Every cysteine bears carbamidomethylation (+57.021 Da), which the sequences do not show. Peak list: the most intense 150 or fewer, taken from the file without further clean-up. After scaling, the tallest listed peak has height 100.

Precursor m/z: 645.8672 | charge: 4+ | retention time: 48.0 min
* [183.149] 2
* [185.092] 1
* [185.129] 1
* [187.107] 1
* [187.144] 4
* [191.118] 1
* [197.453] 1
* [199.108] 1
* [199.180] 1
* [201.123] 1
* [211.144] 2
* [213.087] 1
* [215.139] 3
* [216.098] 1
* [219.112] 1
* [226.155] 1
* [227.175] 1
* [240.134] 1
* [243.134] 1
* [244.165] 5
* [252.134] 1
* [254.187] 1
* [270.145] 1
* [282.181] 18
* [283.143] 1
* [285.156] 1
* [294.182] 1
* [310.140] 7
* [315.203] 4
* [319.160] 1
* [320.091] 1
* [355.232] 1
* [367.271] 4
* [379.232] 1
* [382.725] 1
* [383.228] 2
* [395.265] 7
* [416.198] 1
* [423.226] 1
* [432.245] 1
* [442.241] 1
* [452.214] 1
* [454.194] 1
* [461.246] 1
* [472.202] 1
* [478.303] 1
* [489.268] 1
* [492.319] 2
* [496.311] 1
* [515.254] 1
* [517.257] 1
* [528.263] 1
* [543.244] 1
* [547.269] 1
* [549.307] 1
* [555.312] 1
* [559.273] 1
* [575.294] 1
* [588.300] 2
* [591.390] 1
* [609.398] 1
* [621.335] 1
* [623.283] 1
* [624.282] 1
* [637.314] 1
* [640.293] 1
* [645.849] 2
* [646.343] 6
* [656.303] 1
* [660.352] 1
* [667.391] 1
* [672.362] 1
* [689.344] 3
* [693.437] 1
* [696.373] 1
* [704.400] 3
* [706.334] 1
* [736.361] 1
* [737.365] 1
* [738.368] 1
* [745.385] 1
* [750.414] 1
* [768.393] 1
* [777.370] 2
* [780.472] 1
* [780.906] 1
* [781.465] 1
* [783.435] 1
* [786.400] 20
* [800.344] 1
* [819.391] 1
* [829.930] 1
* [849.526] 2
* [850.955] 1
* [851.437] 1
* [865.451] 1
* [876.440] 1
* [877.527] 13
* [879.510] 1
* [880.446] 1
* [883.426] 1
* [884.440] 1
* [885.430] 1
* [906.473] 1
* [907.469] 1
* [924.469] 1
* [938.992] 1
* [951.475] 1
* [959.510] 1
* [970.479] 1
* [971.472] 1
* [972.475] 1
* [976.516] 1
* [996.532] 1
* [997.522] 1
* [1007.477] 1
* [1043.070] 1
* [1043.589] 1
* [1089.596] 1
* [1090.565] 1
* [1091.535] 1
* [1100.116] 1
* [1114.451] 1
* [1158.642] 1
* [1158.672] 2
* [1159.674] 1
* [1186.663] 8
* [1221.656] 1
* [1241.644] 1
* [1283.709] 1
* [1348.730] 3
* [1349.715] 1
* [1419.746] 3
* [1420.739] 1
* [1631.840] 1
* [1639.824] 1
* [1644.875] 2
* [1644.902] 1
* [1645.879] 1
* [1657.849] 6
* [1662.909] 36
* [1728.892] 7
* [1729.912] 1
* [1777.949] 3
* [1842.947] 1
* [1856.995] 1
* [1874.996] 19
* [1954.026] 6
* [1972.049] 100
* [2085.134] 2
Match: ITPAILPPDPSTRPKPIPTASDAPK (0.99)
Modified residues: none | Bond coverage: 15 of 24 | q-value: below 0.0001 | Protein match: VPS9 domain-containing protein (SMACR_04942, A0A8S8ZCM2) | Protein positions: 156-180 | Protein's organism: Sordaria macrospora | Observed mass: 2579.440 Da
Assigned peaks: 1972.049 -> y19 | 1662.909 -> y16 | 786.400 -> y8 | 1874.996 -> y18 | 282.181 -> internal PAI | 310.140 -> internal PPD | 395.265 -> internal PAIL | 1954.026 -> y19-H2O | 244.165 -> y2 | 187.144 -> a2 | 315.203 -> y3 | 215.139 -> b2 | 689.344 -> y7 | 1777.949 -> y17 | 183.149 -> internal LP-CO | 492.319 -> internal PAILP | 2085.134 -> y20 | 588.300 -> y6 | 211.144 -> internal LP | 383.228 -> b4 | 226.155 -> y2-H2O | 1644.902 -> y16-H2O | 213.087 -> internal PD | 496.311 -> b5 | 667.391 -> internal PSTRPK | 199.180 -> internal IL-CO | 270.145 -> internal TPA | 1856.995 -> y18-H2O | 185.129 -> internal AI | 472.202 -> internal PTASD | 768.393 -> y8-H2O | 517.257 -> y5 | 996.532 -> y10 | 185.092 -> internal PS | 478.303 -> b5-H2O | 543.244 -> internal PTASDA | 423.226 -> internal LPPD | 591.390 -> b6-H2O | 783.435 -> y15^2 | 227.175 -> internal IL | 199.108 -> internal TP | 1043.070 -> y20^2 | 442.241 -> internal PSTR | 609.398 -> b6 | 355.232 -> a4 | 294.182 -> b3-H2O | 252.134 -> internal TPA-H2O
Probably co-isolated: ADPSVSQEGDAGYIDIGDK [z=3] - 319.160 -> y3 | 432.245 -> y4 | 547.269 -> y5 | 660.352 -> y6 | 880.446 -> y8 | 951.475 -> y9

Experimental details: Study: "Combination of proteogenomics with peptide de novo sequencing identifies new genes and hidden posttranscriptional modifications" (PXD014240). The sample was sourced from Sordaria macrospora. Conditions of this sample: strain: R19027 (wild type); genotype: wild type; genome: PRJNA391581; material: mycelium; time: 7 days; medium: BMM liquid medium; method: trypsin digestion, pH 8. enzyme=trypsin.